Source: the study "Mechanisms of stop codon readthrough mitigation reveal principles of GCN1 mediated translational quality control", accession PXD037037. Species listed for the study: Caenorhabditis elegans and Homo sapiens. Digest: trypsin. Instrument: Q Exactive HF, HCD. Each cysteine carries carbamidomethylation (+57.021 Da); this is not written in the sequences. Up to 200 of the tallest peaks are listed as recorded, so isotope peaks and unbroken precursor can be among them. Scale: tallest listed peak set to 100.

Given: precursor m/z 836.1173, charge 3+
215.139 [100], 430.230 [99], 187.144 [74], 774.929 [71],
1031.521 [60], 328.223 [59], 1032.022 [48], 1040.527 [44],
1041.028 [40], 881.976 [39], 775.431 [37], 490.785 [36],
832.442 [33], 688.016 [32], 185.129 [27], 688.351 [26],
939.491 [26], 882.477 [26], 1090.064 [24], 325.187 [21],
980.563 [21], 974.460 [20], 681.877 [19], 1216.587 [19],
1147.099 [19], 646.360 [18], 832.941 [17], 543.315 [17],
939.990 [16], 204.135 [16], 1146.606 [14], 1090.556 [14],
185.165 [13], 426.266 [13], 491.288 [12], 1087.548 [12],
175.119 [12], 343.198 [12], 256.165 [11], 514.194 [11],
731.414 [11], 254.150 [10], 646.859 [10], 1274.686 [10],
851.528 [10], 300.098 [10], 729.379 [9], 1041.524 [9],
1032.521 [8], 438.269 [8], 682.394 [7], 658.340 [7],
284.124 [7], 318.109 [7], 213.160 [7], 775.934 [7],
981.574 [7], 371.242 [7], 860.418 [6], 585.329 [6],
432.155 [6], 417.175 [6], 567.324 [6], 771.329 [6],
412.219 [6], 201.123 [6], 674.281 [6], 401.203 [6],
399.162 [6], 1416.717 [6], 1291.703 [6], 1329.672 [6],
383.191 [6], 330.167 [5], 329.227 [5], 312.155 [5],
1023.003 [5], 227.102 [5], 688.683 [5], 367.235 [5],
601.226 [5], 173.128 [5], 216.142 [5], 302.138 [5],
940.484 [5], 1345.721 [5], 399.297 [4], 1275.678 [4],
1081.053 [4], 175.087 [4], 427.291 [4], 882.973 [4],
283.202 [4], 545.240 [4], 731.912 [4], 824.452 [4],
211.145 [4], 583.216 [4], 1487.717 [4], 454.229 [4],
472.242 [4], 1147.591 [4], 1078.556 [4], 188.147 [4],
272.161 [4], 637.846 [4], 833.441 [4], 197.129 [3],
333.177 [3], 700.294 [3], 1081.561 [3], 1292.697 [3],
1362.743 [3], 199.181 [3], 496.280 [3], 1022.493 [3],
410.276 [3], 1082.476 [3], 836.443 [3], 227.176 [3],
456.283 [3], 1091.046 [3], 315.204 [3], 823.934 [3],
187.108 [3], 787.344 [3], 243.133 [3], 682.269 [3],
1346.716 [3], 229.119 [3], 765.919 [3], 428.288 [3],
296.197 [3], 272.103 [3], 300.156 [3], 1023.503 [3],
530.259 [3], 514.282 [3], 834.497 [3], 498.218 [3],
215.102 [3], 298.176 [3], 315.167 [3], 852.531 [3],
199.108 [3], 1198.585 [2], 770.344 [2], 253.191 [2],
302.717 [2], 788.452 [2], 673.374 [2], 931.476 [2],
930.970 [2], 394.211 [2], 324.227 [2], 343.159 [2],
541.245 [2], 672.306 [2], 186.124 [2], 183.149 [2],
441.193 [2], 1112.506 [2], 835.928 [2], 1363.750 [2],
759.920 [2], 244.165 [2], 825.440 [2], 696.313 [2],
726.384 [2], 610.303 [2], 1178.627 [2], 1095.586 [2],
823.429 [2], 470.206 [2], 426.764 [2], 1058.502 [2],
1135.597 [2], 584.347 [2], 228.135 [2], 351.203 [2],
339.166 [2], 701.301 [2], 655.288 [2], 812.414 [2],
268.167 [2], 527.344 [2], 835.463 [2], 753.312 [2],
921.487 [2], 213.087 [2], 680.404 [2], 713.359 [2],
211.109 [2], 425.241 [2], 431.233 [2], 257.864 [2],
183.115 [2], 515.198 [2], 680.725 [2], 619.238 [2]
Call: TILVW[Oxidation]DVDSVAPVDEGPIGRPVR
Posterior probability: 90%
Molecular formula: C112H180N30O35
Calculated monoisotopic mass: 2505.3227 Da
Precursor error: +2.9 ppm
Explained intensity: 64%
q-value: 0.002
From protein: Small ribosomal subunit protein RACK1 (rack-1, Q21215)
Protein's organism: Caenorhabditis elegans
Residues the ladder does not order: T1-I2, P12-V13, G16-G19, P21-V22
Identified fragments: 175.119 is y_1; 371.242 is y_3; 186.124 is y_3++; 527.344 is y_4; 851.528 is y_8; 426.266 is y_8++; 980.563 is y_9; 490.785 is y_9++; 1095.586 is y_10; 1291.703 is y_12; 646.360 is y_12++; 1362.743 is y_13; 681.877 is y_13++; 731.414 is y_14++; 774.929 is y_15++; 832.442 is y_16++; 881.976 is y_17++; 939.491 is y_18++; 1040.527 is y_19++; 1090.064 is y_20++; 1146.606 is y_21++; 215.139 is b_2; 328.223 is b_3; 427.291 is b_4; 834.497 is y_8-NH3; 1078.556 is y_10-NH3; 1274.686 is y_12-NH3; 637.846 is y_12-NH3++; 1345.721 is y_13-NH3; 765.919 is y_15-H2O++; 823.429 is y_16-H2O++; 823.934 is y_16-NH3++; 930.970 is y_18-NH3++; 1031.521 is y_19-H2O++; 1081.053 is y_20-H2O++; 197.129 is b_2-H2O; 726.384 is b_6-H2O; 187.144 is a_2; 399.297 is a_4; 183.149 is internal-PI-CO; 185.165 is internal-LV-CO; 187.108 is internal-SV; 199.181 is internal-IL-CO; 211.145 is internal-PI; 213.160 is internal-LV; 215.102 is internal-DV; 227.176 is internal-IL; 268.167 is internal-VAP; 284.124 is internal-EGP; 312.155 is internal-PVD; 318.109 is internal-W[Oxidation]D; 325.187 is internal-GPIG; 367.235 is internal-VAPV; 383.191 is internal-APVD; 401.203 is internal-VDSV; 417.175 is internal-VW[Oxidation]D; 498.218 is internal-PVDEG; 530.259 is internal-LVW[Oxidation]D; 188.147 is a_2 isotope; 216.142 is b_2 isotope; 329.227 is b_3 isotope; 426.764 is y_8++ isotope; 491.288 is y_9++ isotope; 646.859 is y_12++ isotope; 731.912 is y_14++ isotope; 775.431 is y_15++ isotope; 775.934 is y_15++ 2nd isotope; 832.941 is y_16++ isotope; 833.441 is y_16++ 2nd isotope; 852.531 is y_8 isotope; 882.477 is y_17++ isotope; 882.973 is y_17++ 2nd isotope; 931.476 is y_18-NH3++ isotope; 939.990 is y_18++ isotope; 940.484 is y_18++ 2nd isotope; 981.574 is y_9 isotope; 1032.022 is y_19-H2O++ isotope; 1032.521 is y_19-H2O++ 2nd isotope; 1041.028 is y_19++ isotope; 1041.524 is y_19++ 2nd isotope; 1081.561 is y_20-H2O++ isotope; 1147.099 is y_21++ isotope; 1147.591 is y_21++ 2nd isotope; 1292.697 is y_12 isotope; 1346.716 is y_13-NH3 isotope; 1363.750 is y_13 isotope